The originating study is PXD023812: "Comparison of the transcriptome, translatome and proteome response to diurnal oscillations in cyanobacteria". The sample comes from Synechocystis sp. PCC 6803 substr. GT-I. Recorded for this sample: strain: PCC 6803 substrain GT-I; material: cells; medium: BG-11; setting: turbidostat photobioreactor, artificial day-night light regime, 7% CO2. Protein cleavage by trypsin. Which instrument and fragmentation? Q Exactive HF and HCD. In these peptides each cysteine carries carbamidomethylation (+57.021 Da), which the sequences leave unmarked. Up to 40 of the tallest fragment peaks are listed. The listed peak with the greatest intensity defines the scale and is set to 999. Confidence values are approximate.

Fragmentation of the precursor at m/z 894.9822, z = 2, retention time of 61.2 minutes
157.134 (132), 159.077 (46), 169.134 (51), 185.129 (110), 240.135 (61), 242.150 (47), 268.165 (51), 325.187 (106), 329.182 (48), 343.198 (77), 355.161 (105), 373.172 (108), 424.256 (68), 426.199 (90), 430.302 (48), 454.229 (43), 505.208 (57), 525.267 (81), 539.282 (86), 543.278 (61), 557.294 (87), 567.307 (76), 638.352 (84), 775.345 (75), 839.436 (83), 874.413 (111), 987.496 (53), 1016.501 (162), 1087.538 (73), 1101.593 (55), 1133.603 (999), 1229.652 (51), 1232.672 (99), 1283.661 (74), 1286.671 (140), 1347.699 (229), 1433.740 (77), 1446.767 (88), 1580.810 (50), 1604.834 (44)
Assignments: 430.302: y4; 1133.603: y10; 567.307: y10++; 1232.672: y11 +V; 1347.699: y12 +D; 1446.767: y13 +V; 1604.834: y15 +GT; 185.129: b2 +AI; 242.150: b3 +G; 343.198: b4 +T; 557.294: b6 +VD; 325.187: b4-H2O; 424.256: b5-H2O; 539.282: b6-H2O; 638.352: b7-H2O; 157.134: a2; 159.077: int GT; 355.161: int PQE; 373.172: int GTVD; 426.199: int PQEA; 454.229: int VPQE
Match: AIGTVDVPQEAFMAVLK, 90%
Formula: C81H133N19O24S
Monoisotopic mass: 1787.9492 Da
Precursor mass error: +0.4 ppm
Source protein: Elongation factor 4 (lepA, P74751)
Location: 583-599
Taxon: Synechocystis sp.
Measured neutral mass: 1787.950 Da
Another precursor seems to contribute: LPFFGGATANEVLAEVR [z=2] - 1101.593: y10; 1229.652: y12; 1286.671: y13; 1433.740: y14; 1580.810: y15